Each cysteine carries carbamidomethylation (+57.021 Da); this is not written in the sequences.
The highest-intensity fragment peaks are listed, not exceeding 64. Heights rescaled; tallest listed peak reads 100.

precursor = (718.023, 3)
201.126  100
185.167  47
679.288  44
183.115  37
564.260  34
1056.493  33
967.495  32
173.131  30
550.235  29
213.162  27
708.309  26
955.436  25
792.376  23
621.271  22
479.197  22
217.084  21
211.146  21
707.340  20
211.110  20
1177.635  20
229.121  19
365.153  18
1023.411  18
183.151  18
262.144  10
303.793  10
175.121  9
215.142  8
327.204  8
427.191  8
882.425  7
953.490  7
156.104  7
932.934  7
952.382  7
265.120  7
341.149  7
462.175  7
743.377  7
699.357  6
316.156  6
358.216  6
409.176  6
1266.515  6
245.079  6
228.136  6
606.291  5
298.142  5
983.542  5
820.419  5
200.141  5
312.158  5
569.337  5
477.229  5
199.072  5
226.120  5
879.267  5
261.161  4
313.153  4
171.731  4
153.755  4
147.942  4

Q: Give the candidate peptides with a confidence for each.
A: VLEGLGGKDNITYIDACASR (confidence 99%)

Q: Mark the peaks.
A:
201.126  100 [?]
185.167  47 [a2]
679.288  44 [y6]
183.115  37 [?]
564.260  34 [y5]
1056.493  33 [y9]
967.495  32 [?]
173.131  30 [?]
550.235  29 [?]
213.162  27 [b2]
708.309  26 [?]
955.436  25 [y8]
792.376  23 [y7]
621.271  22 [?]
479.197  22 [?]
217.084  21 [?]
211.146  21 [?]
707.340  20 [?]
211.110  20 [?]
1177.635  20 [?]
229.121  19 [?]
365.153  18 [?]
1023.411  18 [?]
183.151  18 [?]
262.144  10 [?]
303.793  10 [?]
175.121  9 [y1]
215.142  8 [?]
327.204  8 [?]
427.191  8 [?]
882.425  7 [?]
953.490  7 [?]
156.104  7 [?]
932.934  7 [?]
952.382  7 [?]
265.120  7 [?]
341.149  7 [?]
462.175  7 [?]
743.377  7 [?]
699.357  6 [?]
316.156  6 [?]
358.216  6 [?]
409.176  6 [?]
1266.515  6 [?]
245.079  6 [?]
228.136  6 [GLG internal]
606.291  5 [?]
298.142  5 [?]
983.542  5 [b10]
820.419  5 [?]
200.141  5 [?]
312.158  5 [?]
569.337  5 [b6]
477.229  5 [?]
199.072  5 [?]
226.120  5 [?]
879.267  5 [?]
261.161  4 [?]
313.153  4 [?]
171.731  4 [?]
153.755  4 [?]
147.942  4 [?]

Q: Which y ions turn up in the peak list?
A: y1, y5, y6, y7, y8 and y9.

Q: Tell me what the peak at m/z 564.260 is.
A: The peak at m/z 564.260 is y5: the last 5 residues (ACASR), charge 1+.